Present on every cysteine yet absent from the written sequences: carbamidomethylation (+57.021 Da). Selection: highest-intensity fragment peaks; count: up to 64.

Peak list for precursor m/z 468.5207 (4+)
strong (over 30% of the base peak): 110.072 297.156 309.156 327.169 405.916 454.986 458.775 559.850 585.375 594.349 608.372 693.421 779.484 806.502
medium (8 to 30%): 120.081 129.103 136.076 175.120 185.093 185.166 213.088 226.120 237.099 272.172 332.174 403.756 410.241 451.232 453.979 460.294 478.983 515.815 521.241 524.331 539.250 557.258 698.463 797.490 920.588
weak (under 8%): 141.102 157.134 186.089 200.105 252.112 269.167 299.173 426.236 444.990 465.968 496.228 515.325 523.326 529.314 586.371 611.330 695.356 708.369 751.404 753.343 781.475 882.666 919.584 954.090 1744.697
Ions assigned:
- 175.120: y1
- 272.172: y2
- 269.167: y4^2
- 594.349: y5
- 693.421: y6
- 806.502: y7
- 403.756: y7^2
- 919.584: y8
- 460.294: y8^2
- 524.331: y9^2
- 559.850: y10^2
- 608.372: y11^2
- 405.916: y11^3
- 557.258: b5
- 515.815: y9-NH3^2
- 213.088: b2-H2O
- 539.250: b5-H2O
- 297.156: internal PAQ
- 309.156: internal TPQ-H2O
- 327.169: internal TPQ
- 410.241: internal PAQI
- 426.236: internal PQTV
- 523.326: internal PAQIL
- 110.072: H immonium
Candidate: ETPQTVPAQILVGHKPR [0.99]
Mods: none | Calculated monoisotopic mass: 1870.0425 Da | Precursor mass error: +6.0 ppm | Share of listed intensity explained: 51% | Protein: Protein tyrosine phosphatase domain-containing protein 1 (PTPDC1, A2A3K4) | Protein positions: 409-425 | Neutral mass: 1870.054 Da

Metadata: Biological source: Homo sapiens. Spectra were acquired by HCD fragmentation.